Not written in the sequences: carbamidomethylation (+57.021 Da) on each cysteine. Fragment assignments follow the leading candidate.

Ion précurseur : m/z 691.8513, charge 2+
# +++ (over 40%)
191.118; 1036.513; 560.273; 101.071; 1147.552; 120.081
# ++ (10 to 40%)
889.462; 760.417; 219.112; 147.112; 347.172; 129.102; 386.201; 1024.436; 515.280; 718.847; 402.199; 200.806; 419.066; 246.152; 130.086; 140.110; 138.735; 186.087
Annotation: 191.12: a2, 101.07: imm Q, 1147.55: y9-NH3, 120.08: imm F, 889.46: y7, 760.42: y6, 219.11: b2, 147.11: y1, 347.17: b3, 129.10: y1-H2O, 386.20: y3-H2O, 515.28: y4-NH3, 130.09: y1-NH3
Sequence: AFQFEEVKEQK
Estimated probability: 99%
Mods: none
Elemental formula: C63H95N15O20
Calculated monoisotopic mass: 1381.6878 Da
Mass error: +0.2 ppm
Protein: SH2 domain-containing protein (GSPATT00016879001, A0DHH5)
Residues: 302-312
Species: Paramecium tetraurelia
Observed mass: 1381.688 Da

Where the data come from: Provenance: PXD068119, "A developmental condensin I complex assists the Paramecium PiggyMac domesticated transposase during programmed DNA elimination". The sample was prepared from Paramecium tetraurelia. Enzymatic digestion was performed using trypsin. The spectra were recorded on timsTOF Pro 2.